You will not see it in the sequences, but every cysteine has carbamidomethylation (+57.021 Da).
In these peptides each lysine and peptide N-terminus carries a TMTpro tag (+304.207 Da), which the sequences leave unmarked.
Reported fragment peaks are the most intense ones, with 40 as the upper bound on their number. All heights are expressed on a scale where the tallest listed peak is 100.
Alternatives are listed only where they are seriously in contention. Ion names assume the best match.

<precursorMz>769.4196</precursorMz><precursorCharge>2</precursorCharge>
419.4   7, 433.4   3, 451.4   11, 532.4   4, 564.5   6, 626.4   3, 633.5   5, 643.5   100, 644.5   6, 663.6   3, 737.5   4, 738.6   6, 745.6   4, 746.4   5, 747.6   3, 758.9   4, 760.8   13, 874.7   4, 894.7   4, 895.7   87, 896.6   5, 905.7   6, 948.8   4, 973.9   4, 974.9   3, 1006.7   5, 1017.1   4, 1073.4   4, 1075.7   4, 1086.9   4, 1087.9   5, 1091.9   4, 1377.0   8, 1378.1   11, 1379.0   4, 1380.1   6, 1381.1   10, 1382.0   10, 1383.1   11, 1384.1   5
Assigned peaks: b1 at 419.4, b2 at 532.4, y6-NH3 at 626.4, b3 at 633.5, y6 at 643.5, y6 13C at 644.5, precursor-H2O 2+ at 760.8, b5 at 895.7, b5 13C at 896.6, y8 at 905.7, y9 at 1006.7, b7 at 1091.9
Shortlist:
1) NLTFDPVSANR [confident]
Elemental formula: C61[13C]7H109N17[15N]2O21 | Theoretical neutral mass: 1536.8221 Da | Error: +1.7 ppm | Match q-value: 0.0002 | From protein: E3 ubiquitin-protein ligase TRIM65 (TRIM65, Q6PJ69) | Residues: 332-342 | Observed mass: 1536.825 Da | Residues the ladder does not order: F4-D5, P6-V7, S8-R11

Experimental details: The sample originates from Homo sapiens. enzyme=trypsin. For these spectra the fragmentation method was CID. Low-resolution MS/MS; allow 0.5 m/z on fragment masses.